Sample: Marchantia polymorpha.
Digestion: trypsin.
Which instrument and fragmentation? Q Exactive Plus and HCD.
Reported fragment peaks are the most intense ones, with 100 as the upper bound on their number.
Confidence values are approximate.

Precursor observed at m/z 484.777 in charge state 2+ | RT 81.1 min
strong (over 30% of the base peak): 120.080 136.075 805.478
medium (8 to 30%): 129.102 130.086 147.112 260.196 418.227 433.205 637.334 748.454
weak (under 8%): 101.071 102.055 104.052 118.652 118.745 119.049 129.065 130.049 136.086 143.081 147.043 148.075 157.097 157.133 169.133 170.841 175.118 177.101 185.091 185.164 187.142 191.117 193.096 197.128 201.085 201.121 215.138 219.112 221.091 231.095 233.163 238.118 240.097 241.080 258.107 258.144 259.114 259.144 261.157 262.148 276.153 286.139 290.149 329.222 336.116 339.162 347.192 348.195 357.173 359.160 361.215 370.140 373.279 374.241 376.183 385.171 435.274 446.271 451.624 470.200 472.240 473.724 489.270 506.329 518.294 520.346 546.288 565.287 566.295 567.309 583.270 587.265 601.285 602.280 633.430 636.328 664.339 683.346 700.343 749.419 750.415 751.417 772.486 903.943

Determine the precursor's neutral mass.
Take the m/z, subtract 1.00728, multiply what remains by 2, and you get 967.539 Da.

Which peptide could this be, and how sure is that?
{"YGDIFLLK": "99%"}

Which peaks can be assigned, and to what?
147.112 y1; 260.196 y2; 373.279 y3; 520.346 y4; 633.430 y5; 748.454 y6; 805.478 y7; 221.091 b2; 336.116 b3; 129.102 y1-H2O; 130.086 y1-NH3; 193.096 a2; 233.163 internal IF-CO; 261.157 internal IF; 286.139 internal GDI; 374.241 internal IFL; 376.183 internal DIF; 433.205 internal GDIF; 489.270 internal DIFL; 120.080 immonium F; 136.075 immonium Y
Probably co-isolated: LTEQEVIAFAAEK (3+, m/z 483.59): 215.138 b2; 276.153 y2; 347.192 y3; 418.227 y4; 472.240 b4; 636.328 y6; 700.343 b6; 749.419 y7